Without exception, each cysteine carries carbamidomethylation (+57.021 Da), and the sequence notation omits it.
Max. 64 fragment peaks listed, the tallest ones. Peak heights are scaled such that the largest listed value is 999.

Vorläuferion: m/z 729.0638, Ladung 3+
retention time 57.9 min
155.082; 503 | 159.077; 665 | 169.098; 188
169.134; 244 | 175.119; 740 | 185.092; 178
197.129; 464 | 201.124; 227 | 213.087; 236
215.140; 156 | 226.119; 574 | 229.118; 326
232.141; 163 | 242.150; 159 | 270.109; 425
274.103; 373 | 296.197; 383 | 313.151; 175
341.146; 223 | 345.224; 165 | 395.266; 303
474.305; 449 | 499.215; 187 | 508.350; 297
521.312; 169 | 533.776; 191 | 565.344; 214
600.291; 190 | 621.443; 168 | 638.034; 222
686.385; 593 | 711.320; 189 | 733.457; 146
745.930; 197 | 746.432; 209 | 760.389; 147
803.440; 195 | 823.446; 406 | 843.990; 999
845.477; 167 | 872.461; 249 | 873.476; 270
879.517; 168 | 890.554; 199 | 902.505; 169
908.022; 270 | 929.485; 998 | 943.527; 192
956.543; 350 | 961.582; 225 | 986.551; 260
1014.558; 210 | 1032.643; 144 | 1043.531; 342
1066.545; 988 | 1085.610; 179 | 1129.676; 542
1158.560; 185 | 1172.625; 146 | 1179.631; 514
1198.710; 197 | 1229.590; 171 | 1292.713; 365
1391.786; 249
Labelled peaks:
155.082 int PG
159.077 b2
169.098 int AP
169.134 int PV-CO
175.119 y1
185.092 int DP-CO
197.129 int PV
213.087 int DP
226.119 int PGA
270.109 int DPG
274.103 b3
296.197 int PVV
341.146 int ADPG
395.266 int PVVV
474.305 y4
499.215 b6
508.350 int PVVVL
521.312 int PGAPVV
533.776 y9²⁺
638.034 y18³⁺
686.385 y6
745.930 y13²⁺
746.432 y13²⁺ M+1
843.990 y15²⁺
872.461 y7
879.517 y16²⁺
908.022 y17²⁺
929.485 y8
956.543 y18²⁺
1066.545 y9
1179.631 y10
1292.713 y11
1391.786 y12
First choice: SADPGAPVVVLLHGWPDSVLR
Confidence in the match: high
Mods: none; Monoisotopic mass: 2184.1691 Da; Mass error: +0.2 ppm; Bond coverage: 15 of 20; Measured neutral mass: 2184.170 Da; Order not fixed by the main ion series: S1-A2, P7-V8, P16-D17, S18-L20

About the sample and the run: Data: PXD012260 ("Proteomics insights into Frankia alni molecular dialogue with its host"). Sample origin: Frankia alni ACN14a. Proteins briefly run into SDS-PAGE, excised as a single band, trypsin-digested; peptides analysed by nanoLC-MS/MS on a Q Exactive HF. Conditions of this sample: strain: ACN14a. Peptides were generated by digestion with trypsin.